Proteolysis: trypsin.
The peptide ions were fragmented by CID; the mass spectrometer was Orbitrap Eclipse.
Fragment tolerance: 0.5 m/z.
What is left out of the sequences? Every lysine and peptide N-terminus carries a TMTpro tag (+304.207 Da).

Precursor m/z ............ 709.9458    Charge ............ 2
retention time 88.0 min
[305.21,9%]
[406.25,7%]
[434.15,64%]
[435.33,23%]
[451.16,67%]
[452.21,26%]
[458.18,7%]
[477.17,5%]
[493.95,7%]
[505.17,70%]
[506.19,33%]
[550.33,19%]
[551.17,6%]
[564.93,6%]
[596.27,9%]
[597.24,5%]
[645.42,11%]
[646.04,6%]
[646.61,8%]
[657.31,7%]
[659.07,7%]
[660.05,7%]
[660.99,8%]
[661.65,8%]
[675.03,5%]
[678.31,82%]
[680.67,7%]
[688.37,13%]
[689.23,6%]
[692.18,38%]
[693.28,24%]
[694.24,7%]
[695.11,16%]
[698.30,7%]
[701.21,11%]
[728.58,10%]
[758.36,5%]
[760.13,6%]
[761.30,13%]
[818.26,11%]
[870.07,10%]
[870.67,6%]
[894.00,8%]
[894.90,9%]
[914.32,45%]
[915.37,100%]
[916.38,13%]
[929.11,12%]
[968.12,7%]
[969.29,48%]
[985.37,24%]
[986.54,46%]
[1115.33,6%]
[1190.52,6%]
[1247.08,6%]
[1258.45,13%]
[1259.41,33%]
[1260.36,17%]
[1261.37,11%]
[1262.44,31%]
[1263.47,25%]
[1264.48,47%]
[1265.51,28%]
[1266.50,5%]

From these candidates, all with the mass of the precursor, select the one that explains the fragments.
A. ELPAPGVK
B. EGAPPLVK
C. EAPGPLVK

EAPGPLVK, labeled C. Count of matched b and y ions: 5 for A, 8 for B and 10 for C.

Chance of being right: 0.90
Ion assignments: {"y1": 451.16, "y2": 550.33, "y6": 914.32, "y7": 985.37, "b1": 434.15, "b2": 505.17, "b4": 659.07, "y3-H2O": 645.42, "a1": 406.25, "a2": 477.17, "b1 iso1": 435.33, "y1 iso1": 452.21, "y2 iso1": 551.17}